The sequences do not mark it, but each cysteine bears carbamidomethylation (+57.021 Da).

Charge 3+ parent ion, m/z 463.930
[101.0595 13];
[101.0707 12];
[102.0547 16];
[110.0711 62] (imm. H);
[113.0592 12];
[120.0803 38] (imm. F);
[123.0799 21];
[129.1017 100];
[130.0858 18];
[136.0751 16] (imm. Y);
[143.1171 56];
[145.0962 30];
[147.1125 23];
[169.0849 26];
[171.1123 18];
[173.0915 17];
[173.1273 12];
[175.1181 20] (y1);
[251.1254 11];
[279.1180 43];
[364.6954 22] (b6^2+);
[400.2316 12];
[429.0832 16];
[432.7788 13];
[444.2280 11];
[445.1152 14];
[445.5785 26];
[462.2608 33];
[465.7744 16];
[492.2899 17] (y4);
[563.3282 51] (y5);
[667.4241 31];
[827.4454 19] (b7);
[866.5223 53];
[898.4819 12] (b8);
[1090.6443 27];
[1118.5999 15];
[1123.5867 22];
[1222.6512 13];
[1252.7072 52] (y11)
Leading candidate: HGRYLTVAAVFR
Probability correct: 90%
Next best: none
Mods: none; Formula: C64H100N20O15; Backbone bonds with an ion: 5 of 11; Residues whose order the peaks leave open: G2-T6, A9-F11

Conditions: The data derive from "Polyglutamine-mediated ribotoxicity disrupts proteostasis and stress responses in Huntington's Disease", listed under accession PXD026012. The study's record names Homo sapiens and Mus musculus. Polysome or detergent-resistant aggregate proteins precipitated with methanol-chloroform, reduced, alkylated and trypsin digested in urea. Peptides were separated by nanoLC on a C18 EASY-Spray column and analysed by data-dependent MS/MS on a Q Exactive Plus or Orbitrap Elite. The sample: method: HCD, Orbitrap MS/MS peak list (MaxQuant). The enzyme used for digestion was trypsin. Fragments with a clear isotope pattern were recalculated as singly charged ions.